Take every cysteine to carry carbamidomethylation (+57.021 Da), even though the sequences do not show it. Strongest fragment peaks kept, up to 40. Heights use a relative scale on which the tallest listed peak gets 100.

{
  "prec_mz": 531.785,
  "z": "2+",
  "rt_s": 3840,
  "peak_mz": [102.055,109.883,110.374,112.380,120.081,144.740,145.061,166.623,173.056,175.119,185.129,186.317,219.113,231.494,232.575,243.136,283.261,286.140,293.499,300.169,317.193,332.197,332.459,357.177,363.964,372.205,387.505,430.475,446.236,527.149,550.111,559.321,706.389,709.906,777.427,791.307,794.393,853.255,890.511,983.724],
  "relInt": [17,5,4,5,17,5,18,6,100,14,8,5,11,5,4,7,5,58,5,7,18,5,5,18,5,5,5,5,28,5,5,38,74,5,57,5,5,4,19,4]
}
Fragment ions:
175.119 y1
317.193 y3
446.236 y4
559.321 y5
706.389 y6
777.427 y7
890.511 y8
173.056 b1
286.140 b2
357.177 b3
300.169 y3-NH3
145.061 a1
185.129 internal-LA
219.113 internal-AF
243.136 internal-LE
332.197 internal-LAF
102.055 immonium E
120.081 immonium F
Rank 1: (carb)-ELAFLEAAR
Conf.: 0.99
Mods: carbamylation on the N-terminus | Chemical formula: C47H75N13O15 | Theoretical neutral mass: 1061.5506 Da | Cleavages seen: 7 of 8 | Protein's organism: Homo sapiens | Measured neutral mass: 1061.555 Da

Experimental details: Source species: Homo sapiens. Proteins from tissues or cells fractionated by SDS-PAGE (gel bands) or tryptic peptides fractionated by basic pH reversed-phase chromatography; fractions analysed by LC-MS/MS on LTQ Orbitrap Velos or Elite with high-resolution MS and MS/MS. The sample: clinical group: histologically normal; time: adult; material: heart; extract: basic reversed-phase peptide fractionation; method: basic reversed-phase fractionation, LTQ Orbitrap Velos; fraction: 07. Protease for the digest: trypsin. Spectra were acquired by HCD fragmentation.